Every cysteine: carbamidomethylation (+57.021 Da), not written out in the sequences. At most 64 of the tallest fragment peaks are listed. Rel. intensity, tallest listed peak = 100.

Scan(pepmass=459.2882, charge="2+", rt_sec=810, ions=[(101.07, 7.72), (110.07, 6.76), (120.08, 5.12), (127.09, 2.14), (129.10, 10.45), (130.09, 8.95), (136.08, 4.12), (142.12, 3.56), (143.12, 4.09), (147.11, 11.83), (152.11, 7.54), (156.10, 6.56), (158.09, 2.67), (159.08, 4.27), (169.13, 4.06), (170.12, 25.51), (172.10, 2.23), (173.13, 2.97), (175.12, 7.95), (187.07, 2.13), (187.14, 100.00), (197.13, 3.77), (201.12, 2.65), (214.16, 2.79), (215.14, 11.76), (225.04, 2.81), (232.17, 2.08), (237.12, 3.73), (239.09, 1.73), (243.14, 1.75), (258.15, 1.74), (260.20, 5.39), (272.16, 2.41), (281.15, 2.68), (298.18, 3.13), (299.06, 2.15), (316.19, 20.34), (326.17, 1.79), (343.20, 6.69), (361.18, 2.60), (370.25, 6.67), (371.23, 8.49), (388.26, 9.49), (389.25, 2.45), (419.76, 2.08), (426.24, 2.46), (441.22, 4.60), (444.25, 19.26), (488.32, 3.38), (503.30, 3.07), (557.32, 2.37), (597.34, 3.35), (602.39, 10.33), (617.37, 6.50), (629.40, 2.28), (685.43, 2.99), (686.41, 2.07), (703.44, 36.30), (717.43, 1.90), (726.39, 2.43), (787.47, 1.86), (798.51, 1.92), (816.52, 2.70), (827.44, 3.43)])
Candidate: TLTK[hydroxyisobutyryl]QIK
P(correct): 90%
Mods: hydroxyisobutyrylation on K4
Monoisotopic mass: 916.5593 Da
Precursor error: +2.7 ppm
Explained intensity: 64%
Bond coverage: 6 of 6
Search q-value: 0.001
From protein: Cytospin-B (Specc1, Q5SXY1)
Protein's organism: Mus musculus
Neutral mass: 916.562 Da
Labelled peaks:
  187.14 a2
  703.44 y5
  316.19 b3
  444.25 internal TK[hydroxyisobutyryl]Q
  147.11 y1
  215.14 b2
  129.10 y1-H2O
  602.39 y4
  388.26 y3
  130.09 y1-NH3
  371.23 y3-NH3
  101.07 imm. Q
  343.20 internal K[hydroxyisobutyryl]Q
  370.25 y3-H2O
  260.20 y2
  197.13 b2-H2O
  298.18 b3-H2O
  685.43 y5-H2O
  816.52 y6
  426.24 internal TK[hydroxyisobutyryl]Q-H2O
  686.41 y5-NH3
  798.51 y6-H2O

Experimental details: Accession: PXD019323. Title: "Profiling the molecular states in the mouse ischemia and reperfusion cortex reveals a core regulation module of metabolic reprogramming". Sample source (organism): Mus musculus. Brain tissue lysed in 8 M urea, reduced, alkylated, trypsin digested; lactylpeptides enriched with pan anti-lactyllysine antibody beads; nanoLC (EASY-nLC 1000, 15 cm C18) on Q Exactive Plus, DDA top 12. Cleaved with trypsin. Spectra were acquired by HCD fragmentation; the instrument was Q Exactive Plus.